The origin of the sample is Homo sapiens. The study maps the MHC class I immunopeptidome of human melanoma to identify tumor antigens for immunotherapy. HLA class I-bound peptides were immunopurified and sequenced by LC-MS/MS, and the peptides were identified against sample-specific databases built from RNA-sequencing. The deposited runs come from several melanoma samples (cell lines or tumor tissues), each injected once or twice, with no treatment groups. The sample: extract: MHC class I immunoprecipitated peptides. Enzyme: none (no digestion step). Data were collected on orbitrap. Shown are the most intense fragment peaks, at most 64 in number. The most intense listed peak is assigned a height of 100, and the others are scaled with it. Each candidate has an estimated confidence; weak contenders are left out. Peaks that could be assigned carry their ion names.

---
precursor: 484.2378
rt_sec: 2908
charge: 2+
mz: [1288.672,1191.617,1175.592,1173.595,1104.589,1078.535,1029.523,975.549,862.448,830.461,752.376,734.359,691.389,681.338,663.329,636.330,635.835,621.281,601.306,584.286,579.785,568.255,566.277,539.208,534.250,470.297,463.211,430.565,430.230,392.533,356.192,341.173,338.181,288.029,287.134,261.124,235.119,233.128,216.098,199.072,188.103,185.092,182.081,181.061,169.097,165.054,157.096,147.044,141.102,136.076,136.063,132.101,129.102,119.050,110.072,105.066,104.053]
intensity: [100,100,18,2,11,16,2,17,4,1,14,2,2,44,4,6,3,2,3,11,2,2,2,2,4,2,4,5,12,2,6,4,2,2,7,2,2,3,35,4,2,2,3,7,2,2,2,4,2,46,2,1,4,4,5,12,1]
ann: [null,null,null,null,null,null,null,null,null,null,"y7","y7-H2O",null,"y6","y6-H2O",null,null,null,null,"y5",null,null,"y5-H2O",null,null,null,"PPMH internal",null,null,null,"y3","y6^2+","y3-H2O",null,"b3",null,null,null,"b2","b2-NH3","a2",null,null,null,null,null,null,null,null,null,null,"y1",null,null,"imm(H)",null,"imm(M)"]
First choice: SQAPPMHSL - high
Modified residues: none
Calculated monoisotopic mass: 966.4593 Da
Mass error: +1.8 ppm
Bonds covered: 5 of 8
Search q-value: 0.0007
Source protein: Cortactin-binding protein 2 (CTTNBP2, Q8WZ74)
Neutral mass: 966.461 Da
Residues the ladder does not order: S1-Q2, P5-M6, H7-S8